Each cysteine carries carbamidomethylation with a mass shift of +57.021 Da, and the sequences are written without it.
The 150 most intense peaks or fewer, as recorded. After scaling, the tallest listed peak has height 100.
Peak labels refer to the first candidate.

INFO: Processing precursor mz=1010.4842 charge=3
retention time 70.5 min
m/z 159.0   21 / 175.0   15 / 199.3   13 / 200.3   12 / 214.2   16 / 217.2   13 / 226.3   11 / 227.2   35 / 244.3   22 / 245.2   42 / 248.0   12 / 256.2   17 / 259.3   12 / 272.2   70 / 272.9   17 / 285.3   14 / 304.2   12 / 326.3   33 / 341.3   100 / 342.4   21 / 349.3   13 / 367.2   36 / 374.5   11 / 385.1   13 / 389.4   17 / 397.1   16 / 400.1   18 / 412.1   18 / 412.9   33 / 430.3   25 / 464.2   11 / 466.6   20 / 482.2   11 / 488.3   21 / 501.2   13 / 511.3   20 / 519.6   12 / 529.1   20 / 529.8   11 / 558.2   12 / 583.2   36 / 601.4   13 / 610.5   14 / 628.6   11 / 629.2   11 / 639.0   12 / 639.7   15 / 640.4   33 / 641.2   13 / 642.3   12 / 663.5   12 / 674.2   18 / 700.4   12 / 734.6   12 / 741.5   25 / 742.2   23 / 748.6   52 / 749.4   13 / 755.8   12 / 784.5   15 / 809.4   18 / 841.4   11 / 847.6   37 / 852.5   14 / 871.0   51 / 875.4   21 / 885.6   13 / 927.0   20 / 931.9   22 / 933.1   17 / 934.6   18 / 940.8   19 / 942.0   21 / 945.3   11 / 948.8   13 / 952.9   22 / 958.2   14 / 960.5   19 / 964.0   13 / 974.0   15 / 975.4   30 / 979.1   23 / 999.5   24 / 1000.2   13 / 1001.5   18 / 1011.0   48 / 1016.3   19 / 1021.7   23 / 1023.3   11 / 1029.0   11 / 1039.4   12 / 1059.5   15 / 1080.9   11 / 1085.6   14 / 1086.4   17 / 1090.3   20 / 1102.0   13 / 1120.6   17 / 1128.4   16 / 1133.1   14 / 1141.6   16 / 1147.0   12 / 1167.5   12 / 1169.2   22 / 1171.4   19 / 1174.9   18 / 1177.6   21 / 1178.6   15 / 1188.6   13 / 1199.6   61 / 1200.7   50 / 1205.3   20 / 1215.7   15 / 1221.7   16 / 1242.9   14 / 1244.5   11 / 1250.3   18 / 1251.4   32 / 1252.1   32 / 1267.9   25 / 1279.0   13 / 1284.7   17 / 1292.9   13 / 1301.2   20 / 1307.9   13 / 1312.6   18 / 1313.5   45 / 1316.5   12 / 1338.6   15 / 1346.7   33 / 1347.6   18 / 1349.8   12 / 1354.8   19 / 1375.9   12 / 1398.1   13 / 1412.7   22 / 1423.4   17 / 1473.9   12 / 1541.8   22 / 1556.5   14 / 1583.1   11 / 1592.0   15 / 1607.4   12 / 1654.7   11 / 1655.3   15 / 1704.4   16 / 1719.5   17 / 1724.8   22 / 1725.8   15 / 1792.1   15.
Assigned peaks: y1 +R (175.0), y2 +P (272.2), y3 +L (385.1), y5 +PT (583.2), y6 +G (640.4), y7 +T (741.5), y9 +Q[Deamidated]E (999.5), y10 +S (1086.4), y12 +LN (1313.5), y13 +V (1412.7), y14 +E (1541.8), y22(2+) (1177.6), y23(2+) +F (1251.4), b2 +ED (245.2), b4 +AN (430.3), b11 (1167.5), b15(2+) (809.4), b19(2+) (1016.3), y3-18 (367.2), y8-18 (852.5), b2-18 (227.2)
Ranked matches:
* EDANVFASAMMHALEVLNSQ[Deamidated]ETGPTLPR [70%]
* EDANVFASAMMHALEVLN[Deamidated]SQETGPTLPR [15%]
The doubt is over which residue is modified.
Organism: Homo sapiens

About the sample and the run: Species in the dataset: Homo sapiens and Human coronavirus OC43. The sample: strain: HEK293; material: cells. Digested with trypsin. For these measurements the instrument was Orbitrap Fusion Lumos and fragmentation was done by HCD. Expect fragment mass errors of up to 0.5 m/z.